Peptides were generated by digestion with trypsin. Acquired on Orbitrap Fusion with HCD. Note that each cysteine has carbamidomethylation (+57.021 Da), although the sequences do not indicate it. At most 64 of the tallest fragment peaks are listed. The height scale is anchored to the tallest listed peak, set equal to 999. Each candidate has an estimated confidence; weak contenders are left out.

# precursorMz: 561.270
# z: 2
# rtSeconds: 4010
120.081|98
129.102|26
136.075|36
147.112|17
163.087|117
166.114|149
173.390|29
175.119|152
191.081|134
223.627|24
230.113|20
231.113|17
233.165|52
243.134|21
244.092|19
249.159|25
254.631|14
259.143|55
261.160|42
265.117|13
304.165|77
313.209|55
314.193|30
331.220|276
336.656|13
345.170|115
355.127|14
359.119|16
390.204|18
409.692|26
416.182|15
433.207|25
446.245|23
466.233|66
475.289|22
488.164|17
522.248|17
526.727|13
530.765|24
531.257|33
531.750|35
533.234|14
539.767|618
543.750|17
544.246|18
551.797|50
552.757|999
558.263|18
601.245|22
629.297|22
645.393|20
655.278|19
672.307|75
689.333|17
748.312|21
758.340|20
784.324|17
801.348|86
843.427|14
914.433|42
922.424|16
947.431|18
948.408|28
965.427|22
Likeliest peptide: (carb)-FLENEDRR - 0.90
Modifications: carbamylation on the N-terminus
Monoisotopic mass: 1120.5261 Da
Explained intensity: 60%
Backbone bonds with an ion: 6 of 7
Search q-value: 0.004
Order not fixed by the main ion series: N4-E5
Assigned peaks: 120.081 Imm-F, 163.087 a1, 175.119 y1, 191.081 b1, 243.134 LE internal, 244.092 EN internal, 304.165 b2, 313.209 y2-H2O, 314.193 y2-NH3, 331.220 y2, 336.656 y5-NH3^2, 345.170 y5^2, 359.119 NED internal, 409.692 y6^2, 433.207 b3, 446.245 y3, 466.233 y7^2, 488.164 ENED internal, 552.757 precursor-NH3^2, 558.263 y4-NH3, 672.307 y5-NH3, 689.333 y5, 801.348 y6-NH3, 914.433 y7-NH3